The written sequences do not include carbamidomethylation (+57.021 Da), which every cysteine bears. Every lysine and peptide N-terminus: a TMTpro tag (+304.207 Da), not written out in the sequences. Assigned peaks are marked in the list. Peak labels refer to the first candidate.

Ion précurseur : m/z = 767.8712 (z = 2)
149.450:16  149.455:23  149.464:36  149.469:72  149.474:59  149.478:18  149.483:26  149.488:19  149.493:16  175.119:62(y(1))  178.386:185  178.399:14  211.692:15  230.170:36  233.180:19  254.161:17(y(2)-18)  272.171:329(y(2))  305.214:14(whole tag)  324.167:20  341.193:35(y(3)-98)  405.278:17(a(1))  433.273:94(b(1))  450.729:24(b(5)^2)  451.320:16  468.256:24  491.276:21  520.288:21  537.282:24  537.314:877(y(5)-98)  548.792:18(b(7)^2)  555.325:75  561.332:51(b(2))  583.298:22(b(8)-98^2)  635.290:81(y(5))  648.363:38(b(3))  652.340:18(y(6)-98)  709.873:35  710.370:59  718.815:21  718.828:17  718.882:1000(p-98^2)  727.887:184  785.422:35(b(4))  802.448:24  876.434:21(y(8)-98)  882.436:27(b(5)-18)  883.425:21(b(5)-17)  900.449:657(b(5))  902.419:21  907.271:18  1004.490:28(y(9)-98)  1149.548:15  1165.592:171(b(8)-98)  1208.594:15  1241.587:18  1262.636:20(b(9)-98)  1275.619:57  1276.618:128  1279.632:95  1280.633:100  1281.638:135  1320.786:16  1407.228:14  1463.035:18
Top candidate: QQSHDPVS[Phospho]PR (almost certain, 99%)
Precursor mass error: +1.1 ppm
Protein: WW domain-containing adapter protein with coiled-coil (Wac, Q924H7)
Location: 504-513
Neutral mass: 1533.728 Da
Order not shown by the fragments: P6-V7

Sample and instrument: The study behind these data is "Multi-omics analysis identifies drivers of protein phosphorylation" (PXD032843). Sample origin: Mus musculus. The study asks which genetic factors drive protein phosphorylation across genetically diverse mice. Heart, kidney and liver from one male and one female mouse of each of 58 Collaborative Cross strains were profiled for proteins, phosphopeptides and transcripts. Phosphorylation QTL were mapped and mediation analysis identified kinases and other regulators. Each run is a TMT multiplex of many mice. Urea lysis, reduction/alkylation, Lys-C/trypsin digestion, TMT16plex (heart, kidney) or TMT11plex (liver) labelling with pooled reference channel, Fe-NTA phosphopeptide enrichment; nanoLC on Orbitrap Eclipse/Lumos, SPS-MS3, FAIMS. Conditions of this sample: strain: Collaborative Cross strains (mixed in multiplex); material: kidney; treatment: fasted 6 hours; extract: Fe-NTA phosphopeptide enrichment; multiplexed samples: male and female mice of 58 Collaborative Cross strains plus pooled reference. Peptides were produced with trypsin as the protease. Frag. method: HCD.